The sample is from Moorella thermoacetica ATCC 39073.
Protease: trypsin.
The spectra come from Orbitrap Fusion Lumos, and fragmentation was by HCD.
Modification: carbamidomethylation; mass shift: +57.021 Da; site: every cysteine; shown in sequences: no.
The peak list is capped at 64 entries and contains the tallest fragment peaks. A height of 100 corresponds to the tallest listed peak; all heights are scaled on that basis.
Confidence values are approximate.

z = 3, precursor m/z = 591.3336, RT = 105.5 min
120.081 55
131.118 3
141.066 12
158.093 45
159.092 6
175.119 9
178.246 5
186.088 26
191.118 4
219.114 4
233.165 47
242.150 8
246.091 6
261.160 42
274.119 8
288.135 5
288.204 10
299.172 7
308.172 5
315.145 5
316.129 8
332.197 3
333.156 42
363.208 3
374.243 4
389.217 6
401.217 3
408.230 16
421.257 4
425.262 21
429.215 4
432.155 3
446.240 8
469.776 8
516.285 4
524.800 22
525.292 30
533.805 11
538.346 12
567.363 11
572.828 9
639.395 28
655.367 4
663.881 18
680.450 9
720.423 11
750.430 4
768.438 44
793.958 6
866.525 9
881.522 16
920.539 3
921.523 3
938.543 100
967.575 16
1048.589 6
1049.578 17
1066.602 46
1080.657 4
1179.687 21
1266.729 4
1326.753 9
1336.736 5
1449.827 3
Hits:
- NAFLFLQGLETLHLR, 99%
PTMs: none
Monoisotopic mass: 1770.9781 Da
Precursor error: +0.5 ppm
Bonds covered: 13 of 14
Observed mass: 1770.979 Da
Cleavage: one end was not made by the enzyme
Fragment matches:
120.081 55 immonium F
131.118 3 unknown
141.066 12 unknown
158.093 45 a2
159.092 6 unknown
175.119 9 y1
178.246 5 unknown
186.088 26 b2
191.118 4 internal AF-CO
219.114 4 internal AF
233.165 47 internal FL-CO
242.150 8 internal LQ
246.091 6 unknown
261.160 42 internal FL
274.119 8 unknown
288.135 5 unknown
288.204 10 y2
299.172 7 internal LQG
308.172 5 unknown
315.145 5 b3-H2O
316.129 8 b3-NH3
332.197 3 internal AFL
333.156 42 b3
363.208 3 unknown
374.243 4 internal LFL
389.217 6 internal FLQ
401.217 3 unknown
408.230 16 internal FLF
421.257 4 unknown
425.262 21 y3
429.215 4 b4-NH3
432.155 3 unknown
446.240 8 b4
469.776 8 y8^2+
516.285 4 unknown
524.800 22 y9-H2O^2+
525.292 30 y9-NH3^2+
533.805 11 y9^2+
538.346 12 y4
567.363 11 unknown
572.828 9 unknown
639.395 28 y5
655.367 4 y11-NH3^2+
663.881 18 y11^2+
680.450 9 unknown
720.423 11 y12^2+
750.430 4 y6-H2O
768.438 44 y6
793.958 6 y13^2+
866.525 9 unknown
881.522 16 y7
920.539 3 y8-H2O
921.523 3 y8-NH3
938.543 100 y8
967.575 16 unknown
1048.589 6 y9-H2O
1049.578 17 y9-NH3
1066.602 46 y9
1080.657 4 unknown
1179.687 21 y10
1266.729 4 unknown
1326.753 9 y11
1336.736 5 unknown
1449.827 3 unknown